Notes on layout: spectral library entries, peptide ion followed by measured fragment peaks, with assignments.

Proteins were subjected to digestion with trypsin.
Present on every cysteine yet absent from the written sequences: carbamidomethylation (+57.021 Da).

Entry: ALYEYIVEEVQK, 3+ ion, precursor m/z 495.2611
101.071	5	immonium Q
102.055	5	immonium E
119.506	4	?
120.081	31	?
120.101	4	?
129.102	23	y1-H2O
130.086	8	y1-NH3
136.075	100	immonium Y
143.117	5	?
147.112	20	y1
157.133	59	a2
169.133	8	?
175.118	13	?
185.128	21	b2
185.164	6	?
197.128	6	?
199.821	4	?
201.123	18	internal VE-CO
211.107	5	internal VE-H2O
214.957	48	?
228.133	16	internal VQ
229.117	23	internal VE
235.106	5	?
240.133	8	?
242.150	5	?
249.159	27	internal LY-CO
257.160	19	y2-H2O
258.144	38	y2-NH3
259.091	18	internal EE
265.118	24	internal YE-CO
275.171	24	y2
277.154	6	internal LY
293.112	69	internal YE
303.169	13	?
303.347	8	?
340.150	8	internal VEE-H2O
348.191	24	b3
358.159	30	internal VEE
364.148	6	?
374.239	28	y3
406.196	15	internal LYE
416.254	5	?
449.238	6	a4
456.173	24	internal YEY
457.227	4	internal VEEV
477.233	38	b4
485.272	5	y4-H2O
503.280	29	y4
527.211	7	?
541.264	4	?
595.274	17	?
612.304	6	a5
614.311	14	y5-H2O
632.323	61	y5
640.294	20	b5
731.391	49	y6
1007.534	7	y8
1008.534	7	y8 isotope
1365.989	4	?
Est. probability: 99%

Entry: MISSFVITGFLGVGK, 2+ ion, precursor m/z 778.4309
102.055	6	?
104.053	17	immonium M
110.071	15	?
120.081	75	immonium F
129.102	30	y1-H2O
130.086	6	y1-NH3
136.075	51	?
143.117	5	?
147.113	23	y1
157.133	6	?
159.091	13	?
169.133	16	?
171.112	6	?
172.115	21	?
175.119	21	?
183.113	5	?
183.149	11	?
185.092	6	?
185.128	10	?
187.144	13	?
189.087	6	?
197.128	15	?
199.180	57	?
201.123	20	?
204.134	25	y2
213.160	6	?
215.138	15	?
217.081	16	?
217.136	100	a2
227.175	55	?
228.134	5	?
229.117	12	?
243.133	10	?
244.165	6	?
245.131	29	b2
247.074	12	?
258.107	10	?
282.180	23	?
296.196	9	?
304.129	19	internal SSF-H2O
305.113	21	?
322.139	6	internal SSF
332.162	9	b3
333.107	14	?
360.223	24	y4
362.134	6	?
395.265	12	?
401.184	5	b4-H2O
409.280	16	?
421.208	12	internal SSFV
473.307	16	y5
505.273	8	?
575.317	14	?
589.336	5	?
677.398	24	y7
891.529	41	y9
990.598	30	y10
1046.560	41	?
1047.564	81	?
1137.658	13	y11
1214.650	10	?
1215.654	33	?
1311.736	26	y13
1328.732	12	?
Est. probability: 99%

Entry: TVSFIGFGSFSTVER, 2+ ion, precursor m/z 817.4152
120.081	10	immonium F
129.102	2	?
136.076	3	?
173.129	40	a2
175.119	11	y1
187.108	1	internal VS
197.129	1	?
201.123	28	b2
207.113	10	internal SF-CO
215.139	2	?
233.165	5	internal FI-CO
235.108	14	internal SF
261.160	3	internal FI
270.145	20	b3-H2O
288.155	15	b3
303.170	1	?
304.162	3	y2
316.166	2	?
330.182	1	internal SFI-H2O
346.175	1	?
348.192	3	internal SFI
372.192	1	?
387.202	3	?
389.218	8	?
399.202	3	?
403.230	2	y3
405.213	3	internal SFIG
407.229	4	a4
417.213	20	b4-H2O
431.229	4	?
435.224	4	b4
504.278	4	y4
530.298	2	b5-H2O
587.318	2	b6-H2O
591.310	6	y5
738.377	5	y6
825.411	11	y7
882.432	39	y8
1029.498	21	y9
1068.510	3	y10-H2O
1069.506	4	y10-H2O isotope
1086.522	100	y10
1199.606	25	y11
1346.678	5	y12
1347.677	5	y12 isotope
1433.707	16	y13
Est. probability: 99%